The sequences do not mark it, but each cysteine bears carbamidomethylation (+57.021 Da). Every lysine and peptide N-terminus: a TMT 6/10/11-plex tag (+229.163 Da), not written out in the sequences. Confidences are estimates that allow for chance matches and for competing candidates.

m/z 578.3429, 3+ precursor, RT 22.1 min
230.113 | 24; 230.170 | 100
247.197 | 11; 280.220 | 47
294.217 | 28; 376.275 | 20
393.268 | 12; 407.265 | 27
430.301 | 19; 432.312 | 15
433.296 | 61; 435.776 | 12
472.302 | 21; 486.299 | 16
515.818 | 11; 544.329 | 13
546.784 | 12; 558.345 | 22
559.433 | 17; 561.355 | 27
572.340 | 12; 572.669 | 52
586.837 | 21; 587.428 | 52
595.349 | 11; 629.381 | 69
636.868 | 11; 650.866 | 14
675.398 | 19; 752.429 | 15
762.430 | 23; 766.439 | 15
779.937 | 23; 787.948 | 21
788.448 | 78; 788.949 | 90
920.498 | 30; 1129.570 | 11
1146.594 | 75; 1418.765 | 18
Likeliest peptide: KPEGTSNQGK, 99%
Modified residues: only the fixed ones; Elemental formula: C66[13C]12H132N17[15N]3O23; Error: -1.1 ppm; Explained intensity: 54%; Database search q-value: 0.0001; Source protein: Ribosome-binding protein 1 (Rrbp1, Q99PL5); Protein's organism: Mus musculus; Observed mass: 1732.007 Da; Order not fixed by the main ion series: P2-E3
Explained peaks: 376.275 [y1], 433.296 [y2], 561.355 [y3], 675.398 [y4], 762.430 [y5], 920.498 [y7], 1146.594 [y9], 587.428 [b1], 294.217 [b1 2+], 407.265 [b3 2+], 435.776 [b4 2+], 486.299 [b5 2+], 586.837 [b7 2+], 650.866 [b8 2+], 544.329 [y3-NH3], 1129.570 [y9-NH3], 559.433 [a1], 572.340 [parent-H2O 3+], 572.669 [parent-NH3 3+], 230.170 [intact tag]

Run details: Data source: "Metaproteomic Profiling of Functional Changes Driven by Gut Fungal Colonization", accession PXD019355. Sample source (organism): Mus musculus. The sample: material: jejunal tissue. Digestion protease: trypsin. Setup: Orbitrap Fusion Lumos, HCD.